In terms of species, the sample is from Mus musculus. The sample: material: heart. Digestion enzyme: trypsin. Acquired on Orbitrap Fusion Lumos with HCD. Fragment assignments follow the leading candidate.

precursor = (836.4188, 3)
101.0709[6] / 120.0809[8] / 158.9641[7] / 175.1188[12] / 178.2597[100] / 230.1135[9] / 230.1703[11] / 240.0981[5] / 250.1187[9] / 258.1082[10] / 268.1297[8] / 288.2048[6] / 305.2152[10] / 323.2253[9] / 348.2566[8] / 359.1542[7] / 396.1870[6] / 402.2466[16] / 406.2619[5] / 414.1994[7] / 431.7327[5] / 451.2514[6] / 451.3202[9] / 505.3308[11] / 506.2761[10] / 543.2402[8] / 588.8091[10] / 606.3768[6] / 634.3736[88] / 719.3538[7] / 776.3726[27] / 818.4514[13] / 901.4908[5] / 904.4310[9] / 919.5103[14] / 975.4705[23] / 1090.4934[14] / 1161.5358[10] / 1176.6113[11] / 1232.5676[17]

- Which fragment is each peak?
  101.07: imm Q, 175.12: y1, 230.11: int. TQ, 240.10: int. QE-H2O, 258.11: int. QE, 288.20: y2, 305.22: cleaved tag, 359.15: int. TQE, 402.25: y3, 406.26: b1, 414.20: int. PSTQ, 505.33: b2, 543.24: int. PSTQE, 606.38: a3, 634.37: b3, 719.35: y6, 776.37: y7, 818.45: b5, 901.49: b6-H2O, 904.43: y8, 919.51: b6, 975.47: y9, 1090.49: y10, 1161.54: y11, 1176.61: b8, 1232.57: y12

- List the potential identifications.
  (tmtpro)-TVEPSTQEVAADAQGAMDNLR, 99%

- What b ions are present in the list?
  b1, b2, b3, b5, b6 and b8.

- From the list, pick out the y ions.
  y1, y2, y3, y6, y7, y8, y9, y10, y11 and y12.

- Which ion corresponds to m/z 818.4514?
  m/z 818.4514: b5, the first 5 residues (TVEPS), charge 1+.